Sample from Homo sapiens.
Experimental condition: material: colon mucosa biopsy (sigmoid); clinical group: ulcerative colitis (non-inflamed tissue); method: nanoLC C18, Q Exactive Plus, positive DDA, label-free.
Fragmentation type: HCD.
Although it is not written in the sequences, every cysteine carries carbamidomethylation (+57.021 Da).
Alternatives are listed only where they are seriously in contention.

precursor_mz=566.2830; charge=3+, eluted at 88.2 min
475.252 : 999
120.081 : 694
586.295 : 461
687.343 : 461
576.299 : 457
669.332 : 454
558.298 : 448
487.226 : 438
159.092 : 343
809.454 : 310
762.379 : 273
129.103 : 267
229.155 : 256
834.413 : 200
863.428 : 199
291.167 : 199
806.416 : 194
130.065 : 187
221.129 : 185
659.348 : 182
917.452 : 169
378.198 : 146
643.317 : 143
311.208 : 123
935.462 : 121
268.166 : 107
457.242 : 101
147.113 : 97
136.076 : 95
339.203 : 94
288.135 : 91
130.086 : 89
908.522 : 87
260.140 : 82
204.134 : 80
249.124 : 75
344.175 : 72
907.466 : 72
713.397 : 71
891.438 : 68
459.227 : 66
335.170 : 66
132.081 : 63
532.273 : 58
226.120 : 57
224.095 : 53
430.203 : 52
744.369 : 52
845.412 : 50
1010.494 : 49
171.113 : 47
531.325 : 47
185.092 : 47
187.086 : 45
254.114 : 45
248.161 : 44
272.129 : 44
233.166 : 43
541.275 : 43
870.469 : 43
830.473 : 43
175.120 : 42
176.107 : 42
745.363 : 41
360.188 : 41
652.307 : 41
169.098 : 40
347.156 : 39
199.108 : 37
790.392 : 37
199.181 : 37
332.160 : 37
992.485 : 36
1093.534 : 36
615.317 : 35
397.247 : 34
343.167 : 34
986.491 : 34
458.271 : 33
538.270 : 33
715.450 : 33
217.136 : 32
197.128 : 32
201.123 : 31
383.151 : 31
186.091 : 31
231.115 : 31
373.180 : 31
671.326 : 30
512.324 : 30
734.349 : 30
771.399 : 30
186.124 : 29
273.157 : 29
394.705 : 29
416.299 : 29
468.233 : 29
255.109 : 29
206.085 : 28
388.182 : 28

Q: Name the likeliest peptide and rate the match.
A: RDASGVTFTWTPSSGK
Estimated confidence: 99%

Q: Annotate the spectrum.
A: 120.081 (immonium F) | 129.103 (y(1)-H2O) | 130.086 (y(1)-NH3) | 147.113 (y(1)) | 159.092 (immonium W) | 171.113 (internal-TP-CO) | 185.092 (internal-PS) | 186.124 (y(2)-H2O) | 199.108 (internal-TP) | 201.123 (internal-VT) | 204.134 (y(2)) | 221.129 (internal-TF-CO) | 231.115 (internal-TF-H2O) | 249.124 (internal-TF) | 255.109 (b(2)-NH3) | 260.140 (internal-TW-CO) | 273.157 (y(3)-H2O) | 288.135 (internal-TW) | 291.167 (y(3)) | 335.170 (b(7)-H2O²⁺) | 344.175 (b(7)²⁺) | 360.188 (y(4)-H2O) | 373.180 (y(7)-NH3²⁺) | 378.198 (y(4)) | 430.203 (b(4)) | 457.242 (y(5)-H2O) | 459.227 (b(9)-H2O²⁺) | 468.233 (b(9)²⁺) | 475.252 (y(5)) | 487.226 (b(5)) | 558.298 (a(6)) | 576.299 (y(6)) | 586.295 (b(6)) | 659.348 (a(7)) | 669.332 (b(7)-H2O) | 687.343 (b(7)) | 744.369 (y(7)-H2O) | 762.379 (y(7)) | 806.416 (a(8)) | 834.413 (b(8)) | 845.412 (y(8)-H2O) | 863.428 (y(8)) | 907.466 (a(9)) | 917.452 (b(9)-H2O) | 935.462 (b(9)) | 992.485 (y(9)-H2O) | 1010.494 (y(9)) | 1093.534 (y(10)-H2O)

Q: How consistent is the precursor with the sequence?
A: Calculated m/z 566.2812 implies an error of +3.3 ppm.

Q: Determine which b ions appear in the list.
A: b4, b5, b6, b7, b8 and b9.

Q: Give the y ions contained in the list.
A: y1, y2, y3, y4, y5, y6, y7, y8 and y9.

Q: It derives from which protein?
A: Immunoglobulin heavy constant alpha 1 (IGHA1, P01876), residues 153 to 168.